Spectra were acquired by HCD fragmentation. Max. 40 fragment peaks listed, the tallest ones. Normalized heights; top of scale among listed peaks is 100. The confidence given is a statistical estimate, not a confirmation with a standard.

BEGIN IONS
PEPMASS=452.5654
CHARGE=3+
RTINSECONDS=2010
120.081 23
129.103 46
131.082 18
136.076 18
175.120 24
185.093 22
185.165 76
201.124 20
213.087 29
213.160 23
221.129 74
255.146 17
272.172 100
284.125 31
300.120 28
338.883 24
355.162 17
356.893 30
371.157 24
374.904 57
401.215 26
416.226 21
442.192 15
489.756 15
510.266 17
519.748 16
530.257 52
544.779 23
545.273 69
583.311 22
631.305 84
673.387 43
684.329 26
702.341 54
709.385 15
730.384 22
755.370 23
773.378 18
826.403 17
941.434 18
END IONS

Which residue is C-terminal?
The residue is arginine (R).

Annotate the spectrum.
175.120 (y1), 272.172 (y2), 401.215 (y3), 530.257 (y4), 631.305 (y5), 702.341 (y6), 773.378 (y7), 213.160 (b2), 583.311 (b6), 255.146 (y2-NH3), 684.329 (y6-H2O), 755.370 (y7-H2O), 826.403 (y8-H2O), 941.434 (y9-H2O), 519.748 (y10-H2O++), 185.165 (a2), 185.093 (int. SP), 201.124 (int. IS), 213.087 (int. PD), 284.125 (int. PDA), 300.120 (int. SPD), 355.162 (int. PDAA), 371.157 (int. SPDA)

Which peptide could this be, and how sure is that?
VISPDAAATEEPR
Posterior probability: 99%

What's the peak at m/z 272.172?
Peak at m/z 272.172, assigned y2: the last 2 residues (PR), charge 1+.